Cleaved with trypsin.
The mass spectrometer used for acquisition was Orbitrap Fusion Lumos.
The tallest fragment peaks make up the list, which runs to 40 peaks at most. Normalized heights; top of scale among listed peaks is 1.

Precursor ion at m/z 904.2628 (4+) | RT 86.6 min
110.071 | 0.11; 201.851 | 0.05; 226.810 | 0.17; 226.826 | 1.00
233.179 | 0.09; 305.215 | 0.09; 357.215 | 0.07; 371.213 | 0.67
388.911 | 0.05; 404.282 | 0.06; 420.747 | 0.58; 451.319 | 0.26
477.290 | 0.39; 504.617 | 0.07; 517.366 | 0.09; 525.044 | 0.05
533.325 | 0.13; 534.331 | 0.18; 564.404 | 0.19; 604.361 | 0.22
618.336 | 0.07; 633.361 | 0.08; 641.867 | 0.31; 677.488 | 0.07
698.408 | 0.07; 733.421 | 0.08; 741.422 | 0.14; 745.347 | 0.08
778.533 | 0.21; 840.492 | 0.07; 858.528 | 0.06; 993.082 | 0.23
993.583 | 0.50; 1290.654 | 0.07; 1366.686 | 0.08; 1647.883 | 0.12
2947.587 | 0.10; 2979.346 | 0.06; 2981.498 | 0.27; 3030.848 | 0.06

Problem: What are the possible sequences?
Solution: [TMTpro]-LDAHVLITDLSM[Oxidation]PGDK[TMTpro]YGDGITLIK[TMTpro] (99%)

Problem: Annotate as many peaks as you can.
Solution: imm H 110.071; intact tag 305.215; b4++ 371.213; b5++ 420.747; y1 451.319; b6++ 477.290; b2 533.325; y2 564.404; b3 604.361; b9++ 641.867; y3 677.488; b10++ 698.408; b4 741.422; y4 778.533; b5 840.492; y10++ 858.528; y13++ 993.082; y13++ isotope 993.583

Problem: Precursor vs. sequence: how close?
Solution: The calculated m/z equals 904.2637; accordingly, the error equals -1.0 ppm.

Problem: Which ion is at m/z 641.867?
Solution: m/z 641.867 is b9++: the first 9 residues (LDAHVLITD), charge 2+.

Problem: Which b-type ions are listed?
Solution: b2, b3, b4, b5, b6, b9 and b10.

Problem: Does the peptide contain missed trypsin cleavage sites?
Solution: Total missed: 1 (after K16).